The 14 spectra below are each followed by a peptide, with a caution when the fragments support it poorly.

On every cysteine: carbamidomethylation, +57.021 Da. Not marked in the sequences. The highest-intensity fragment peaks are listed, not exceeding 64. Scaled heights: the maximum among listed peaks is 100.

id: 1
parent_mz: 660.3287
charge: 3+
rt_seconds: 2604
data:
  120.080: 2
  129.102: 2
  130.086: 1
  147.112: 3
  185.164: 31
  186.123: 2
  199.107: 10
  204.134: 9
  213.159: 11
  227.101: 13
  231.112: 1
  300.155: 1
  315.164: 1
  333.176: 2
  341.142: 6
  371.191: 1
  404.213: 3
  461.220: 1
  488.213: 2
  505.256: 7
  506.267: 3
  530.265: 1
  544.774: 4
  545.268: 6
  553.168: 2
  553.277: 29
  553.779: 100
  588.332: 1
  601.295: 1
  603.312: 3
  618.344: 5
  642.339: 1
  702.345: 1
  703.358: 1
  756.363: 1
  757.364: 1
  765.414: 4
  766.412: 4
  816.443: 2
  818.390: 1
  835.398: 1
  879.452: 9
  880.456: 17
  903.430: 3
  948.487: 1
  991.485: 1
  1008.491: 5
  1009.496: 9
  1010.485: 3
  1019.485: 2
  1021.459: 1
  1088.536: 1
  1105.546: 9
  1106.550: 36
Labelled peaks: -
Peptide candidates: none found

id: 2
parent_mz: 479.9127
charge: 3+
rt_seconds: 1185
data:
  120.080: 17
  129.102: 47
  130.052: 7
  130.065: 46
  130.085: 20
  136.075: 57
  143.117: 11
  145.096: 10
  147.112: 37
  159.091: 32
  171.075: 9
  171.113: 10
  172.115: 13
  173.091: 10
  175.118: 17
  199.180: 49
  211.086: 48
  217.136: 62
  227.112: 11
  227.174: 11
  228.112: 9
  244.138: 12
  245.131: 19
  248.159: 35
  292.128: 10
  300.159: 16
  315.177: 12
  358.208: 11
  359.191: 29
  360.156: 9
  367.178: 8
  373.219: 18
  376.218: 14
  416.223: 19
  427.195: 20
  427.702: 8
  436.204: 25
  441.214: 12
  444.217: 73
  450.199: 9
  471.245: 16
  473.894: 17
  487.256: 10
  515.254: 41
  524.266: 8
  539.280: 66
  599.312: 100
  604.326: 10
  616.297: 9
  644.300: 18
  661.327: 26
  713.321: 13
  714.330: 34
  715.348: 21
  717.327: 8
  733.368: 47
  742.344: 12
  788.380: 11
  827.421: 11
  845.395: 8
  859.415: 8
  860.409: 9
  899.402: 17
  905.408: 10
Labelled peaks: 175.12 y1 +R; 441.21 y3 +HE; 717.33 y5 +EF; 845.40 y6 +Q; 173.09 b2 +AT; 367.18 b4 +GH; 145.10 a2; 120.08 imm. F
Peptide candidates:
* ATGHIIQEFHER, toss-up

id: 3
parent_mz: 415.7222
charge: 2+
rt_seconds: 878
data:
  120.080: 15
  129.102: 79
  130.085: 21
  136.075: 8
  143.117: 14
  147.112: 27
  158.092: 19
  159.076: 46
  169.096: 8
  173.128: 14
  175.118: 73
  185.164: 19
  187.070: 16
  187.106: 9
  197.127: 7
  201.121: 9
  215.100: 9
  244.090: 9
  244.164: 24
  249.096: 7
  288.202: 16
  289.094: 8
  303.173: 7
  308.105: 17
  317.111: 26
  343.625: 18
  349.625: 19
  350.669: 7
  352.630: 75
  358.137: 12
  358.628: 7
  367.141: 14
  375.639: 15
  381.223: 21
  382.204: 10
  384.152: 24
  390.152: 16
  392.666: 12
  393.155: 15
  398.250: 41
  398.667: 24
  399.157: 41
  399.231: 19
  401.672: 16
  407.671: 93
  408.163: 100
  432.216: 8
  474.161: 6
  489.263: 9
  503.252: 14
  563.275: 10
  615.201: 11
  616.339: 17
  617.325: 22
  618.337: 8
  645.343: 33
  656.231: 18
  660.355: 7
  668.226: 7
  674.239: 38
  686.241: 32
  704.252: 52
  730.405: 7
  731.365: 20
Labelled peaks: 175.12 y1 +R; 303.17 y2 +Q; 432.22 y3 +E; 503.25 y4 +A; 616.34 y5 +L; 731.37 y6 +D; 215.10 b2 +VD; 158.09 y1-NH3; 187.11 a2
Peptide candidates:
* VDLAEQR, very likely
Precursor error: +0.6 ppm
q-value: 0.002
Source protein: Patronin (microtubule-binding protein) homolog (ptrn-1, U4PAZ9)

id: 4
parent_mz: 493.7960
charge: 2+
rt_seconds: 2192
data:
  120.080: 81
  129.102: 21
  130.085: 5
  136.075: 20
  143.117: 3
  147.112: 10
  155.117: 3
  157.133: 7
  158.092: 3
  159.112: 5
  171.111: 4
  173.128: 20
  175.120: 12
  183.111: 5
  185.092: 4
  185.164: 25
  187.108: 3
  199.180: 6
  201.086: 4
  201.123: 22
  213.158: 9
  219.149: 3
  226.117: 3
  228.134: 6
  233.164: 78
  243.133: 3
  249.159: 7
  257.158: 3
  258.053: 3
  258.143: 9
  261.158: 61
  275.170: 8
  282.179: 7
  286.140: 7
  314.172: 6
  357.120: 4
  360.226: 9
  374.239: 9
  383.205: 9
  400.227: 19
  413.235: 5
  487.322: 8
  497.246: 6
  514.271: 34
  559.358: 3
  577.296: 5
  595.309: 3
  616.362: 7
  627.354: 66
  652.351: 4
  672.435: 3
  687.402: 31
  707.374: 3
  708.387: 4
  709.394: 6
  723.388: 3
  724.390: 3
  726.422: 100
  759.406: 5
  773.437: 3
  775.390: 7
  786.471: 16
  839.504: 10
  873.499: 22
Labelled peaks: 147.11 y1 +K; 275.17 y2 +Q; 374.24 y3 +V; 487.32 y4 +I; 616.36 y5 +E; 687.40 y6 +A; 786.47 y7 +V; 873.50 y8 +S; 201.12 b2 +LS; 129.10 y1-H2O; 130.09 y1-NH3; 257.16 y2-H2O; 258.14 y2-NH3; 183.11 b2-H2O; 282.18 b3-H2O; 173.13 a2; 314.17 internal AEI; 413.24 internal VAEI
Peptide candidates:
* LSVAEIVQK, near certain
Precursor error: -3.4 ppm
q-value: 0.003
Source protein: Zinc finger protein sdc-1 (sdc-1, P24349)

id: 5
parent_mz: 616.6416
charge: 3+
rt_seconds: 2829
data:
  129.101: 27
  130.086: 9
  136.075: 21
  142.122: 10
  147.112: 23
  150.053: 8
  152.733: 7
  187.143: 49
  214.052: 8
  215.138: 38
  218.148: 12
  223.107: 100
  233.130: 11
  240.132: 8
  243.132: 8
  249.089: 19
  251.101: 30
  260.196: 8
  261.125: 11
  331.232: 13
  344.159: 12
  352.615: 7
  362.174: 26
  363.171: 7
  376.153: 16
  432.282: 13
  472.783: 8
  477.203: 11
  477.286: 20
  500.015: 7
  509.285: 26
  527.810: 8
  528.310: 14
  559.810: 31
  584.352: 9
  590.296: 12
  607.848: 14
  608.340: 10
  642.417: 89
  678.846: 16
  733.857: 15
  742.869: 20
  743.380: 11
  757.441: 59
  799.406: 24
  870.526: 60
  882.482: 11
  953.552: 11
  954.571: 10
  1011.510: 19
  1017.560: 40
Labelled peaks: 147.11 y1 +K; 260.20 y2 +L; 187.14 y3^2+ +L; 1011.51 y8; 742.87 y12^2+; 799.41 y13^2+ +I; 251.10 b2 +SY; 129.10 y1-H2O; 130.09 y1-NH3; 733.86 y12-H2O^2+; 223.11 a2; 136.08 imm. Y
Peptide candidates:
* SYIESEKEYMQSLLK, near certain
Precursor error: +0.4 ppm
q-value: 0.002
Source protein: SH3 domain-containing protein (pix-1, Q21430)

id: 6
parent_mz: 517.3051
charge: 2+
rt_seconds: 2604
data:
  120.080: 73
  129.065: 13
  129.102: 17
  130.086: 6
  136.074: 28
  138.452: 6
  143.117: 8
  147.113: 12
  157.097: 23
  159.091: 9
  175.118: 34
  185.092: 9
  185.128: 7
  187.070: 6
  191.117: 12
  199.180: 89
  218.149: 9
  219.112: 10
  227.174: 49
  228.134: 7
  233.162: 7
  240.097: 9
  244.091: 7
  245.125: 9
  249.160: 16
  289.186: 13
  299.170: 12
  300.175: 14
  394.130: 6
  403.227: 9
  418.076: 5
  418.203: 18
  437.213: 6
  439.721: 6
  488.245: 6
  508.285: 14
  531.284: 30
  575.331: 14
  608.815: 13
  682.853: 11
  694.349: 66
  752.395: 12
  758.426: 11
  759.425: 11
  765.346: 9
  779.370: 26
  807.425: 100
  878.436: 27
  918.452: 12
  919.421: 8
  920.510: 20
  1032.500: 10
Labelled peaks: 175.12 y1 +R; 418.20 y3 +QD; 531.28 y4 +L; 694.35 y5 +Y; 807.43 y6 +L; 920.51 y7 +L; 227.17 b2 +LL; 199.18 a2; 244.09 internal QD; 136.07 imm. Y
Peptide candidates:
* LLLYLQDR, very likely
Precursor error: -1.1 ppm
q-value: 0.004
Source protein: Protein pad-1 (pad-1, Q9XW10)

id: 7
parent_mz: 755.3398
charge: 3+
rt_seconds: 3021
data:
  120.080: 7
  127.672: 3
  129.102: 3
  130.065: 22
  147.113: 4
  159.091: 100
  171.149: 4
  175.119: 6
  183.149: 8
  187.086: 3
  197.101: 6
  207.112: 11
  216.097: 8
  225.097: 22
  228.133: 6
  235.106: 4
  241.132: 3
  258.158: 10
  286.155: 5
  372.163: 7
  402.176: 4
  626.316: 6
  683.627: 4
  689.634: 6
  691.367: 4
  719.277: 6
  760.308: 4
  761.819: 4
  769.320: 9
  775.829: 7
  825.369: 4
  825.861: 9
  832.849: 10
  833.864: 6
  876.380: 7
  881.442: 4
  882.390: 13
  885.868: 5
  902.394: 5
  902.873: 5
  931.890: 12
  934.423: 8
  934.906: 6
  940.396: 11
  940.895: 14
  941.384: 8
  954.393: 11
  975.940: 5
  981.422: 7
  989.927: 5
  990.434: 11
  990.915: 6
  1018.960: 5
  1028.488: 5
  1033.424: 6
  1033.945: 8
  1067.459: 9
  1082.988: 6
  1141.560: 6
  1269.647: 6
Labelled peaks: -
Peptide candidates: unassigned

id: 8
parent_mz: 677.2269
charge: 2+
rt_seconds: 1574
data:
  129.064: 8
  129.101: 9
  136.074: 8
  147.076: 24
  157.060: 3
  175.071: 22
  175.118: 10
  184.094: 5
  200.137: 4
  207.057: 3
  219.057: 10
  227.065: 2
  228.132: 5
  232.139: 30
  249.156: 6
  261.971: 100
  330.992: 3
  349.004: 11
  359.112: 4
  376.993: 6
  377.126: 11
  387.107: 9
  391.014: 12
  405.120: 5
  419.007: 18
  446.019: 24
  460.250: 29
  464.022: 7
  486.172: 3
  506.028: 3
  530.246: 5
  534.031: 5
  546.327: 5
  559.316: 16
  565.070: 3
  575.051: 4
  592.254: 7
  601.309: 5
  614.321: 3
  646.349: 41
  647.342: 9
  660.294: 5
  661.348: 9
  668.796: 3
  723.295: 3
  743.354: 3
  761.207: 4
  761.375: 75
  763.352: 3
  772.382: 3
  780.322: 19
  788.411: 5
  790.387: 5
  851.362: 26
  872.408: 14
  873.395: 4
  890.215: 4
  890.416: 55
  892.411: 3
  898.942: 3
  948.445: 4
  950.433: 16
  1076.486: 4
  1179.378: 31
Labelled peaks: -
Peptide candidates: not identified

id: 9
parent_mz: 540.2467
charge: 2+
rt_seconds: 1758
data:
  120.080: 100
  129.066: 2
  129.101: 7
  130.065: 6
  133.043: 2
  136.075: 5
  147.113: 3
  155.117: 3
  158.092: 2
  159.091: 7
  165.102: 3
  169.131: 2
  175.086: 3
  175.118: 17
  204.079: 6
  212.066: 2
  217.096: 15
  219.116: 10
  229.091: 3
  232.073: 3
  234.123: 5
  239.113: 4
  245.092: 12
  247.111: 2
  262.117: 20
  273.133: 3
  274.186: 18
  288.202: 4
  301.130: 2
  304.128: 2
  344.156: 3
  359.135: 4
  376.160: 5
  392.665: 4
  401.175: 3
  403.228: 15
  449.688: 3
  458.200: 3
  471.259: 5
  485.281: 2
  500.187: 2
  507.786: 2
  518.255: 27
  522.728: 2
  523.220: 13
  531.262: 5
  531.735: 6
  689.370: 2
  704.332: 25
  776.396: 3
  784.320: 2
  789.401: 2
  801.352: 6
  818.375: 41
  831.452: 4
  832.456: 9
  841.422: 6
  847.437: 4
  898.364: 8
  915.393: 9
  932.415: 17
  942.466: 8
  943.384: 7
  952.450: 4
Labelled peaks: -
Peptide candidates: unassigned

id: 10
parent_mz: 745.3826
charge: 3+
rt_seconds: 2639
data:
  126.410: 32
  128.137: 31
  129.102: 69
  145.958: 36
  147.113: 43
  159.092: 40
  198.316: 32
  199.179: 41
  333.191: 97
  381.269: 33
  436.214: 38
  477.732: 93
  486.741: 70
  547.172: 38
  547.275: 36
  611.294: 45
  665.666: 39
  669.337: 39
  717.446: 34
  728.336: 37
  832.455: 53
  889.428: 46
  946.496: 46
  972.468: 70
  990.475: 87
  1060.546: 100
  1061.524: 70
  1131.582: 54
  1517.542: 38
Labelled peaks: 147.11 y1 +K; 333.19 y2 +W; 832.46 y7; 946.50 y8 +N; 1060.55 y9 +N; 1131.58 y10 +A; 889.43 b9; 990.48 b10 +T; 129.10 y1-H2O; 669.34 b7-H2O; 436.21 b9-H2O^2+; 972.47 b10-H2O; 486.74 b10-H2O^2+; 159.09 imm. W
Peptide candidates:
* RGTIDGSTTTLANNDLTAVWK, very likely
Precursor error: -3.5 ppm
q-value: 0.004
Source protein: DEP domain-containing protein (depd-5, A0ACB1G5X2)

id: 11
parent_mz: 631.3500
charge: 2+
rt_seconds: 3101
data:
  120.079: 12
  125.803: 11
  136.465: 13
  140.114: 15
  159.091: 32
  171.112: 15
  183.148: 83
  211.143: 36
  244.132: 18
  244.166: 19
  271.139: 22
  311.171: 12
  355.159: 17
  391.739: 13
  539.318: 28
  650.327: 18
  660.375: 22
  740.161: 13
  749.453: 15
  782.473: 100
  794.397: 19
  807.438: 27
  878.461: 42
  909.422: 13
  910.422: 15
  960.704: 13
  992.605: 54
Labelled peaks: -
Peptide candidates: unidentified

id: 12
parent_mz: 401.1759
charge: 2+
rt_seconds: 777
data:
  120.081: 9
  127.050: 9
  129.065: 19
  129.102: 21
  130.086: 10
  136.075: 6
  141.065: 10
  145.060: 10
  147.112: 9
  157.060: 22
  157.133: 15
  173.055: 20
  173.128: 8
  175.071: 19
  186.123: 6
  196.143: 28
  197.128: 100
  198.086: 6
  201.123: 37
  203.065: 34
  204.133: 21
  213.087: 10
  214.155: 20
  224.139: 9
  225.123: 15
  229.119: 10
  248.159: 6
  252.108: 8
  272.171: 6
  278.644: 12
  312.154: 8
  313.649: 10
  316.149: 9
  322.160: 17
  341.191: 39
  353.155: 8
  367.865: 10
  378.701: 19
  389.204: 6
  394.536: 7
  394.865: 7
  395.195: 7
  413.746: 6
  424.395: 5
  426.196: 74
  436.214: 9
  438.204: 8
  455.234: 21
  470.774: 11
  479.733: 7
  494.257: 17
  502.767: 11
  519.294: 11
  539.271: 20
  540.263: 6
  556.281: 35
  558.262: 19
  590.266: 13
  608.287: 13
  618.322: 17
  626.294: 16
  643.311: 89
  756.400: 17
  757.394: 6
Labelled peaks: -
Peptide candidates: unidentified

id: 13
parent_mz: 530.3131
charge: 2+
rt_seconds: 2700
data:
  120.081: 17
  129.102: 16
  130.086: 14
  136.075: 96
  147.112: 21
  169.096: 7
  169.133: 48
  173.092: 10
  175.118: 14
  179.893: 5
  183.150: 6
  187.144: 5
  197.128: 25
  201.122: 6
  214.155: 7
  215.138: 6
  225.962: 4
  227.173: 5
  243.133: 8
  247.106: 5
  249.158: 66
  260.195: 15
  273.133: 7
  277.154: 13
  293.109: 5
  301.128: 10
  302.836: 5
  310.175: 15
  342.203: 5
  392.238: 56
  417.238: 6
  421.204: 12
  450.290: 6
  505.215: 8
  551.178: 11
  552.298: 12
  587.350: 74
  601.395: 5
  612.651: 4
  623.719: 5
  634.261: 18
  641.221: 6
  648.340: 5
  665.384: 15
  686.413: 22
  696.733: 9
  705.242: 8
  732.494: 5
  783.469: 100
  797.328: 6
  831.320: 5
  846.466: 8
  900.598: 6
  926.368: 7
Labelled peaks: 175.12 y1 +R; 417.24 y3 +LE; 587.35 y5 +GI; 686.41 y6 +V; 783.47 y7 +P; 392.24 y7^2+; 277.15 b2 +YI; 249.16 a2; 169.13 internal PV-CO; 197.13 internal PV; 215.14 internal LE-CO; 227.17 internal IL; 243.13 internal LE; 136.08 imm. Y
Peptide candidates:
* YIPVGILER, very likely
Precursor error: -0.7 ppm
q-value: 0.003
Source protein: tRNA-dihydrouridine(47) synthase [NAD(P)(+)] (CELE_Y37E11B.5, Q9TYN2)

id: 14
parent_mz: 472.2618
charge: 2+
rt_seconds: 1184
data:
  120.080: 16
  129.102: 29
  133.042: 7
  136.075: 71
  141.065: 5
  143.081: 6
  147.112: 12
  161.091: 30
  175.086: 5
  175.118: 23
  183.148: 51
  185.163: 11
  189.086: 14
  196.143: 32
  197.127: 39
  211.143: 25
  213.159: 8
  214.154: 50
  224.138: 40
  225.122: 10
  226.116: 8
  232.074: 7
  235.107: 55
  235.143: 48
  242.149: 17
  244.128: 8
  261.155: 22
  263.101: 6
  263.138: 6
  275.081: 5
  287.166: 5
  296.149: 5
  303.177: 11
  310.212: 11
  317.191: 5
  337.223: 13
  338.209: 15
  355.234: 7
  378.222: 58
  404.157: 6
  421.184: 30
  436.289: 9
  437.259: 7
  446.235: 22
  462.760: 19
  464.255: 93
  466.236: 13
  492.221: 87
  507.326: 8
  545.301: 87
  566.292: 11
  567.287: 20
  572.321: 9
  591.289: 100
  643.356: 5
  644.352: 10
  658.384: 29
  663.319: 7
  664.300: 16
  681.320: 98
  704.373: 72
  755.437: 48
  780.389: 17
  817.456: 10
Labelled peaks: 175.12 y1 +R; 317.19 y3 +AA; 446.24 y4 +E; 545.30 y5 +V; 658.38 y6 +I; 755.44 y7 +P; 378.22 y7^2+; 189.09 b2 +TS; 161.09 a2
Peptide candidates:
* TSPIVEAAR, very likely
Precursor error: -4.7 ppm
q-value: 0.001
Source protein: Ankyrin repeat and KH domain-containing protein mask-1 (mask-1, Q21920)

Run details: Species: Caenorhabditis elegans. The sample: material: embryos; treatment: heat stress (26 °C); extract: GFP-Trap immunoprecipitation. Digestion enzyme: trypsin. Fragmentation: HCD; instrument: Orbitrap Exploris 480.